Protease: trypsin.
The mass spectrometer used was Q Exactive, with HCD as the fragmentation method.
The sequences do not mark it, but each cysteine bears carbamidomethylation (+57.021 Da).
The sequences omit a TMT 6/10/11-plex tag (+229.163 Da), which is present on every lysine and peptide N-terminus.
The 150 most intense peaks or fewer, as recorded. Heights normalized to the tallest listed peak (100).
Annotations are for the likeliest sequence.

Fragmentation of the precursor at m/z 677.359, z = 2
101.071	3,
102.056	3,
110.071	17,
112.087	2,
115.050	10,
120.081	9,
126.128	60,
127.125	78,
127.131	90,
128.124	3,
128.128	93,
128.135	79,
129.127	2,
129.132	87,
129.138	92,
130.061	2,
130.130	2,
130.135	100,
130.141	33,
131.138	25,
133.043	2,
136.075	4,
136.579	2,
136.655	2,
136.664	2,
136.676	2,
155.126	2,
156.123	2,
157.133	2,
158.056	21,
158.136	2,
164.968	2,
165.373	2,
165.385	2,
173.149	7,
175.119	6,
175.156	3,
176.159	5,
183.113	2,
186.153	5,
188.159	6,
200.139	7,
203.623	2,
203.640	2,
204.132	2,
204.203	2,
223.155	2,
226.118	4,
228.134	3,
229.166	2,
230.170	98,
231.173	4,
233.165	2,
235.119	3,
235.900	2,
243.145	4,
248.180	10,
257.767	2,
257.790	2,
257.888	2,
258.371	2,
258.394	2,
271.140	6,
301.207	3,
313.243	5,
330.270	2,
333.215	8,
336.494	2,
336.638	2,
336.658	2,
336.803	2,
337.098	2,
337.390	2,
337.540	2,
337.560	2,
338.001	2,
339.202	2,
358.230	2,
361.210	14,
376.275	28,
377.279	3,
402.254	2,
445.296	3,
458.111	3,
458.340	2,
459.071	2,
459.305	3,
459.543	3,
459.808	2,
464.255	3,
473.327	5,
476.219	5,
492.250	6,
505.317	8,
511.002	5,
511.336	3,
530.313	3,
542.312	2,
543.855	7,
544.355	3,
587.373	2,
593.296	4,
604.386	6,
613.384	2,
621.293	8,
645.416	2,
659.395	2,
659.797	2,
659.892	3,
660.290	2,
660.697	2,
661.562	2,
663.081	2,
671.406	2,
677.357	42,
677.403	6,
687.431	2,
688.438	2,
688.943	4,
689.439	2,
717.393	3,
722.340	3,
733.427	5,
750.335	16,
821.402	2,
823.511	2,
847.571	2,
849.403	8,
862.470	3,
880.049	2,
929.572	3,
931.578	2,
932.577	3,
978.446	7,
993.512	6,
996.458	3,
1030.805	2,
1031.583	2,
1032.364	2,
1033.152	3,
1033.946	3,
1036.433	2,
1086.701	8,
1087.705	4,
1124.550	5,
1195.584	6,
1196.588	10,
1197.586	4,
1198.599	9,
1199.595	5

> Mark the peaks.
376.275 -> y1 | 505.317 -> y2 | 604.386 -> y3 | 733.427 -> y4 | 862.470 -> y5 | 993.512 -> y6 | 361.210 -> b1 | 492.250 -> b2 | 621.293 -> b3 | 750.335 -> b4 | 849.403 -> b5 | 978.446 -> b6 | 333.215 -> a1 | 464.255 -> a2 | 593.296 -> a3 | 722.340 -> a4 | 677.357 -> p^2 | 102.056 -> imm(E) | 230.170 -> intact tag | 126.128 -> tag reporter | 127.125 -> tag reporter | 127.131 -> tag reporter | 128.124 -> tag reporter | 128.128 -> tag reporter | 128.135 -> tag reporter | 129.127 -> tag reporter | 129.132 -> tag reporter | 129.138 -> tag reporter | 130.130 -> tag reporter | 130.135 -> tag reporter | 130.141 -> tag reporter | 131.138 -> tag reporter | 231.173 -> intact tag isotope | 377.279 -> y1 isotope

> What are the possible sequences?
MMEEVEK (firm, 99%)